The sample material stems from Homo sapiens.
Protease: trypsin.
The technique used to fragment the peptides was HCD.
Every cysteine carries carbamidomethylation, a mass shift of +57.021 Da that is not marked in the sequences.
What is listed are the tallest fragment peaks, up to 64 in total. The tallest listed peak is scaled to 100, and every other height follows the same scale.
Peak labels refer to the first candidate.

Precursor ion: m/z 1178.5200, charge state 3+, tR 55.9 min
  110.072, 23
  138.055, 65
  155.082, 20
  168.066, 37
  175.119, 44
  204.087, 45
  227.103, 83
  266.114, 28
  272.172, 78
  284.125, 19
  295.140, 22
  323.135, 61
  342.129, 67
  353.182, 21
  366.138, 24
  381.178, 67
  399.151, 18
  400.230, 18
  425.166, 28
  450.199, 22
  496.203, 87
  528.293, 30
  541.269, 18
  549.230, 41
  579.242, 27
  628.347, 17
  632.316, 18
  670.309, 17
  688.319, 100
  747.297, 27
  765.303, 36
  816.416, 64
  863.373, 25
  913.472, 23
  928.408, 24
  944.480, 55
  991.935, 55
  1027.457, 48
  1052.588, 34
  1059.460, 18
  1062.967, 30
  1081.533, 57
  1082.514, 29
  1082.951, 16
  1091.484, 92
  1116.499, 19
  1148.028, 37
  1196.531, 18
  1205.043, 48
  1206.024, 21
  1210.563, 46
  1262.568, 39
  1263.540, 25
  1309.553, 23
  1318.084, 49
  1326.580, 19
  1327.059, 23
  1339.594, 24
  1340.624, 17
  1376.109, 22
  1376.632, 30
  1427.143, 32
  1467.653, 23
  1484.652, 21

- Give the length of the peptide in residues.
  32 residues in total.

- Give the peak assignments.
  688.319	y5
1091.484	y19^2
496.203	int(PGPED)
227.103	int(PE)
272.172	y2
342.129	int(PED)
381.178	int(PGPE)
816.416	y6
323.135	b4-18
1081.533	y8
991.935	y16^2
944.480	y7
1318.084	y23-17^2
1027.457	y17^2
1205.043	y21^2
1210.563	y9
175.119	y1
549.230	b6-18
1262.568	y22^2
1148.028	y20^2
765.303	b8-18
1062.967	y18^2
528.293	y4
266.114	b3-18
863.373	y13^2
1339.594	y10
110.072	immonium H
1467.653	y11
1376.109	y24^2
155.082	int(GP)
1116.499	y30^3
284.125	b3
1326.580	y23^2
1196.531	y21-17^2
400.230	y3
541.269	y8^2
399.151	int(GPED)
670.309	y10^2
1082.951	y19-17^2

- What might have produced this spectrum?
  EGPGPEDTVQDNLGAAGAEEEQEEHQKCQQPR
ID confidence: 99%